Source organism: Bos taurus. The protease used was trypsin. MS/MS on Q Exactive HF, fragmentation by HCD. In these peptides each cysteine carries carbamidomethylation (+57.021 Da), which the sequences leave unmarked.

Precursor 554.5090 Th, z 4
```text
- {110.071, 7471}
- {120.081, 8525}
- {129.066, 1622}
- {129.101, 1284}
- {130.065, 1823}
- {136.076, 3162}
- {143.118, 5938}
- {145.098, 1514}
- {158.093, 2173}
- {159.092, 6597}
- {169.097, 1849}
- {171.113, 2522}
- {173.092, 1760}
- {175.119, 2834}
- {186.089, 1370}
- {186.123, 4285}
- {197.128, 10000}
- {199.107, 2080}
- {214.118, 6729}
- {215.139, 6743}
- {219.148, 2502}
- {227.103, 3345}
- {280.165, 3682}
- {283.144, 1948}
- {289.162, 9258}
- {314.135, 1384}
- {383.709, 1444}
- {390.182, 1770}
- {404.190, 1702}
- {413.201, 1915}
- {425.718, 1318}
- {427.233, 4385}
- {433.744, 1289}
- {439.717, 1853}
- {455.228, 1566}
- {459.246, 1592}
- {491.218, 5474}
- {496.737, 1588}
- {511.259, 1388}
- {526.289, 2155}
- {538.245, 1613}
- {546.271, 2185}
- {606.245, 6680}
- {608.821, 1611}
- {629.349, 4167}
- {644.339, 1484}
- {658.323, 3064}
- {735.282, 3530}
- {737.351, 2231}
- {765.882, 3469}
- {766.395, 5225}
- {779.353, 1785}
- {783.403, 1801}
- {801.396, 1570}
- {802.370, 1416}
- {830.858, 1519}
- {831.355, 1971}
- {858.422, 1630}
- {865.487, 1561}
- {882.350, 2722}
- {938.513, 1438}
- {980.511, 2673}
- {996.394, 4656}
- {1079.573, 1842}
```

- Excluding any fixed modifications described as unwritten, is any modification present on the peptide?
  No, none to report.

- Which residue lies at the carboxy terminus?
  It is arginine (R).

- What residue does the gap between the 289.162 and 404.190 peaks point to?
  Gap of 115.028 observed, consistent with residue mass 115.027 for aspartate (D).

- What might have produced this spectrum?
  1. EIVNVGHSFHVNFEDSDNR, probability 0.99

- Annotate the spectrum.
  imm(H) at 110.071, imm(F) at 120.081, y1-NH3 at 158.093, y1 at 175.119, a2 at 215.139, y2 at 289.162, y3 at 404.190, y4 at 491.218, y5 at 606.245, b12-H2O++ at 658.323, y6 at 735.282, y14++ at 830.858, y14++ isotope at 831.355, y7 at 882.350, y8 at 996.394